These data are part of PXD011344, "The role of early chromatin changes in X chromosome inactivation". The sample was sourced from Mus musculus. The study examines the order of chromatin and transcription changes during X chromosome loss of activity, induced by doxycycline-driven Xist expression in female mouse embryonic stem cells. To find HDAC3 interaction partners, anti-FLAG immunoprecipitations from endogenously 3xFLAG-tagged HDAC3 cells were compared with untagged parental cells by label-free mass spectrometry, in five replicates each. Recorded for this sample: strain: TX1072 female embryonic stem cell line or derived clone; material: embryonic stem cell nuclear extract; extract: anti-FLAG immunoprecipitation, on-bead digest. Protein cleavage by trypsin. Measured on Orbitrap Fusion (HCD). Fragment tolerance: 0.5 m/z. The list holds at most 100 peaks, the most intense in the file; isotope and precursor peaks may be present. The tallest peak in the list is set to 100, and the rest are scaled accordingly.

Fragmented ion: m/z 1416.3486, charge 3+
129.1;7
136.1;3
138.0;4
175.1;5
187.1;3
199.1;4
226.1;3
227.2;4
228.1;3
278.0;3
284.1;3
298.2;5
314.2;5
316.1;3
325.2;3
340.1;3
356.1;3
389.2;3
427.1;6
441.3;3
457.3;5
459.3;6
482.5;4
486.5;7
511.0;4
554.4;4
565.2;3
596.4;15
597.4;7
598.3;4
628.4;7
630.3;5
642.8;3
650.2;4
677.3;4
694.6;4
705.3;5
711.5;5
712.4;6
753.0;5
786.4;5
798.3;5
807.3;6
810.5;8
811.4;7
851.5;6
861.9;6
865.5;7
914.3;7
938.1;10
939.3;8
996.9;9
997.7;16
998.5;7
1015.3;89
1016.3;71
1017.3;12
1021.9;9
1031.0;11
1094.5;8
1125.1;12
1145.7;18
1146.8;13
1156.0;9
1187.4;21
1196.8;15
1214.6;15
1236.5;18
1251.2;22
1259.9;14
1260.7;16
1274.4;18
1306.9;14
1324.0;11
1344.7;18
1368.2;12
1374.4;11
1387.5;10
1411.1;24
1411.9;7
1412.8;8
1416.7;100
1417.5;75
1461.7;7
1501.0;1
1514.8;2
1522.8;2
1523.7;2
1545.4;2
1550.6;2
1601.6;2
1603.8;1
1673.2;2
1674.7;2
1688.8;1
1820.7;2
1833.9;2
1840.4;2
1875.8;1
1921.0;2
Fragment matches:
| m/z | ion |
|---|---|
| 459.3 | y(4) |
| 596.4 | y(5) |
| 711.5 | y(6) |
| 810.5 | y(7) |
| 1187.4 | y(10) |
| 1274.4 | y(11) |
| 1387.5 | y(12) |
| 865.5 | y(16)++ |
| 1031.0 | y(19)++ |
| 1344.7 | b(13) |
| 938.1 | b(18)++ |
| 1094.5 | b(21)++ |
| 1259.9 | b(24)++ |
| 1324.0 | b(26)++ |
| 1374.4 | b(27)++ |
| 129.1 | y(1)-H2O |
| 441.3 | y(4)-H2O |
| 284.1 | b(3)-H2O |
| 597.4 | y(5) iso1 |
Top hit: TSLGPNGLDKMMVDKDGDVTITNDGATILSMMDVDHQIAK (good, 90%)
Mods: none; Chemical formula: C177H296N48O64S4; Calculated monoisotopic mass: 4246.0266 Da; Matched intensity: 19%; Backbone bonds with an ion: 13 of 39; Protein: T-complex protein 1 subunit epsilon (Cct5, P80316); Residues: 50-89; Organism: Mus musculus; Neutral mass: 4246.024 Da